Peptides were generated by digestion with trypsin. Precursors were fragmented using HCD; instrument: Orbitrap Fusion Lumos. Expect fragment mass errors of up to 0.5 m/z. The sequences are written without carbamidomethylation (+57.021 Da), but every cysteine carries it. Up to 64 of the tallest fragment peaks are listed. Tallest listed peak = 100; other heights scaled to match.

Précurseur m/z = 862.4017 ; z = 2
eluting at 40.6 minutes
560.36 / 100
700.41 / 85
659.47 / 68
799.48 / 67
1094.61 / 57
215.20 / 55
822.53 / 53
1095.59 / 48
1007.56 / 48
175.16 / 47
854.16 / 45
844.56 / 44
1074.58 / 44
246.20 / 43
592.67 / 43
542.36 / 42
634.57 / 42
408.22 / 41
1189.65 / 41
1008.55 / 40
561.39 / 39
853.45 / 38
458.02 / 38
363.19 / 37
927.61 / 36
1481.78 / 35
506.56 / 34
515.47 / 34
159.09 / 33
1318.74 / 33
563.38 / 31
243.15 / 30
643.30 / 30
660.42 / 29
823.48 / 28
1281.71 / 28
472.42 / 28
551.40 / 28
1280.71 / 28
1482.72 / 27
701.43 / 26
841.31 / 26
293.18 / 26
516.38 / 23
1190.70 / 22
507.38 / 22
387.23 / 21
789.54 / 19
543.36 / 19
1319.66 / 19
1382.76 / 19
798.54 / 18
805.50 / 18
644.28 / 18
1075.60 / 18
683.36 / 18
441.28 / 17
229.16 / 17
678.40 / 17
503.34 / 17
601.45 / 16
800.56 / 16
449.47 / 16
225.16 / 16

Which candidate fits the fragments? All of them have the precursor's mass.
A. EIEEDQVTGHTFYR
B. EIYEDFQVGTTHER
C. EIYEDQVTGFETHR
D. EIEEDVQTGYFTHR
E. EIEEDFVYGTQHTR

B, which is EIYEDFQVGTTHER. Number of matched b and y ions: 4 for A, 13 for B, 8 for C, 5 for D and 3 for E.

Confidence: confident
Peaks accounted for: 175.16 (y1), 215.20 (a2), 225.16 (b2-H2O), 243.15 (b2), 441.28 (y3), 542.36 (y4), 543.36 (y4 13C), 643.30 (y5), 683.36 (y6-NH3), 700.41 (y6), 701.43 (y6 13C), 799.48 (y7), 800.56 (y7 13C), 853.45 (parent-H2O 2+), 927.61 (y8), 1074.58 (y9), 1075.60 (y9 13C), 1189.65 (y10), 1190.70 (y10 13C), 1318.74 (y11), 1319.66 (y11 13C), 1481.78 (y12), 1482.72 (y12 13C)